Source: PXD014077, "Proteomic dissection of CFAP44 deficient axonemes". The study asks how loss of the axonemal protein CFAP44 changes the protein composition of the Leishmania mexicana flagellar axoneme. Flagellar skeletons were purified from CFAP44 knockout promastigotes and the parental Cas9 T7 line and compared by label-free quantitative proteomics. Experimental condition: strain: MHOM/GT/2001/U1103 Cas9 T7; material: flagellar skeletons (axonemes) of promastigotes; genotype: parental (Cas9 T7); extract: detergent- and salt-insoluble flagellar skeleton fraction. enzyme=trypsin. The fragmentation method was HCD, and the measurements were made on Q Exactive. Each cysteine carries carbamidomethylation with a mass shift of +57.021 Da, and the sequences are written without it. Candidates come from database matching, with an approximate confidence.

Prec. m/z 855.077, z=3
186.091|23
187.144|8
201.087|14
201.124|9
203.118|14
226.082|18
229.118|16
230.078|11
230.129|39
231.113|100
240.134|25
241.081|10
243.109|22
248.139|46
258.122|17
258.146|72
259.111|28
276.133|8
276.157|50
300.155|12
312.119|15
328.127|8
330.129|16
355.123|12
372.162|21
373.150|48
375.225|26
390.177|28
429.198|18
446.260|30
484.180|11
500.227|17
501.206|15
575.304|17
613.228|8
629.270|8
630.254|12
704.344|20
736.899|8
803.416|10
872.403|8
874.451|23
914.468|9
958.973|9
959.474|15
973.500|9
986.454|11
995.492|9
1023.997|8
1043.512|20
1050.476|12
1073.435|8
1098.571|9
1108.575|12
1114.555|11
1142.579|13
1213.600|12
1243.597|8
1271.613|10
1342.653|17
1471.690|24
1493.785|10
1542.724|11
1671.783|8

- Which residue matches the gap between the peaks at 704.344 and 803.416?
  Taking the difference yields 99.072, in agreement with valine (V), residue mass 99.068.

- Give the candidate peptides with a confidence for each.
  1. QFNQEAEEDTERIVAVEEAVEK (prob. 99%)

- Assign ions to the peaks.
  y2-H2O at 258.146 | y2 at 276.157 | b3-NH3 at 373.150 | a2 at 248.139 | y4 at 446.260 | b3 at 390.177 | b2-NH3 at 259.111 | y3 at 375.225 | y8 at 874.451 | int NQ at 243.109 | b3-H2O at 372.162 | y6 at 704.344 | int AVEE at 429.198 | y5 at 575.304 | b4-H2O at 500.227 | b2-H2O at 258.122 | int EAE at 330.129 | int VE at 229.118 | int EAE-H2O at 312.119 | y17++ 13C at 959.474 | b4-NH3 at 501.206 | int EA at 201.087 | b18-H2O++ at 1050.476 | int AVE at 300.155 | b5-NH3 at 630.254 | b17-NH3++ at 986.454 | y7 at 803.416 | int VE-CO at 201.124 | y17++ at 958.973 | b5-H2O at 629.270 | b2 at 276.133 | b15-NH3++ at 872.403 | y13++ at 736.899

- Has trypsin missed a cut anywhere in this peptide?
  Missed cleavages: 1; C-terminal to R12.

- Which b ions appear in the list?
  b2 and b3.

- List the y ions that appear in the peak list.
  y2, y3, y4, y5, y6, y7, y8, y13 and y17.